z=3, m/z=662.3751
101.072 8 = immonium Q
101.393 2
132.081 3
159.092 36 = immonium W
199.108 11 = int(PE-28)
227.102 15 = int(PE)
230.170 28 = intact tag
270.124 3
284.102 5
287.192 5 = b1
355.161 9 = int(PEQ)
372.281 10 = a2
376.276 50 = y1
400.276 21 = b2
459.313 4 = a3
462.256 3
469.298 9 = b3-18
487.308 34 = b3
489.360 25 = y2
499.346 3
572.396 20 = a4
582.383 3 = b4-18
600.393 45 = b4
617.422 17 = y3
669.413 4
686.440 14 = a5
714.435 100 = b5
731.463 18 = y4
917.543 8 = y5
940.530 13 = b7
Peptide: (+229.16)-GISLNPEQWNQLK(+229.16)
Confidence in the match: confident, 99%
Competing matches: none found
PTMs: a TMT 6/10/11-plex tag on the N-terminus and a TMT 6/10/11-plex tag on K13; Mass error: -5.7 ppm; Explained intensity: 96%; Cleavages seen: 11 of 12; Protein's organism: Danio rerio; Neutral mass: 1984.103 Da

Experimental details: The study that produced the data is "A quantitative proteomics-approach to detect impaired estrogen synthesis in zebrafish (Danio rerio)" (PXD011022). Sampled organism(s): Danio rerio. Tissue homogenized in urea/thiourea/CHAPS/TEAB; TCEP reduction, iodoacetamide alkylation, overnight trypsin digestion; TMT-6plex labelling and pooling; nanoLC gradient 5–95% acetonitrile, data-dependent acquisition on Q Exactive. The sample: material: testis; time: 21 days exposure. enzyme=trypsin. Mass spectrometer: Q Exactive.